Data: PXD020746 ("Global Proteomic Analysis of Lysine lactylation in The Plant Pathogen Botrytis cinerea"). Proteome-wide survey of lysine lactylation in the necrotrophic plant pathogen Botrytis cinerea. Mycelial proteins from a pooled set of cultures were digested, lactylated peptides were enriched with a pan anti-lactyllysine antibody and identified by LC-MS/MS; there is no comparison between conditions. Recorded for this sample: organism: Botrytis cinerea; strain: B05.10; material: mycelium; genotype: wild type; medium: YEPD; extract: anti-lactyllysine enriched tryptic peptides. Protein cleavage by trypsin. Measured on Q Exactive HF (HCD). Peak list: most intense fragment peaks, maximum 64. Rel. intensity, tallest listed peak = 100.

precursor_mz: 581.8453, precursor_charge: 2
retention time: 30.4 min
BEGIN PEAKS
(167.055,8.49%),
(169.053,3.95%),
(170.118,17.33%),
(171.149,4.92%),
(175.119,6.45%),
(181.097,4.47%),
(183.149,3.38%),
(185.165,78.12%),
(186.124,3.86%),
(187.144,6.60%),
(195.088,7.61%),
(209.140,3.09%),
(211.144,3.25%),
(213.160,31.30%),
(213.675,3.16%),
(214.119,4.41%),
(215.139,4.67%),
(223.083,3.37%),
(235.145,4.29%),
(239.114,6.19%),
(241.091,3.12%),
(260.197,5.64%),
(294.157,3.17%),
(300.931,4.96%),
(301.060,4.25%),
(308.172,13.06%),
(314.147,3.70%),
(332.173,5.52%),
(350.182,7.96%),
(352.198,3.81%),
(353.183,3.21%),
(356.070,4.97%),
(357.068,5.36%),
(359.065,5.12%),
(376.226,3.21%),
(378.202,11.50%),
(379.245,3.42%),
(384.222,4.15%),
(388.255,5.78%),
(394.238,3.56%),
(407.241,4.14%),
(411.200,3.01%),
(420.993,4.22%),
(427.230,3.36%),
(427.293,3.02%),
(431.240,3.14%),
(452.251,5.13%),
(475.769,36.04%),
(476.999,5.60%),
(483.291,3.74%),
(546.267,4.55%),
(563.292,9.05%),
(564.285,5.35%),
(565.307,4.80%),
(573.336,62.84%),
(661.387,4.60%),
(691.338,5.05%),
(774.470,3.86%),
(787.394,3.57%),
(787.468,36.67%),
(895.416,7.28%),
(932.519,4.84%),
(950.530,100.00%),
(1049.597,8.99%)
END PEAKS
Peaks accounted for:
m/z 260.197: y2 +LK
m/z 388.255: y3 +Q
m/z 573.336: y5 +GQ
m/z 787.468: y6 +K(+86.04)
m/z 394.238: y6(2+)
m/z 950.530: y7 +Y
m/z 475.769: y7(2+)
m/z 1049.597: y8 +V
m/z 213.160: b2 +LV
m/z 376.226: b3 +Y
m/z 452.251: b7(2+)
m/z 185.165: a2
m/z 314.147: int(GQQ)
m/z 378.202: int(YK(+86.04))
m/z 427.230: int(GQQL)
Assignment: LVYK(+86.04)GQQLK (90%)
Precursor mass error: +0.2 ppm
Backbone bonds with an ion: 6 of 8
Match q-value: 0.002
Neutral mass: 1161.676 Da
Stretches of unproven order: G5-Q6, L8-K9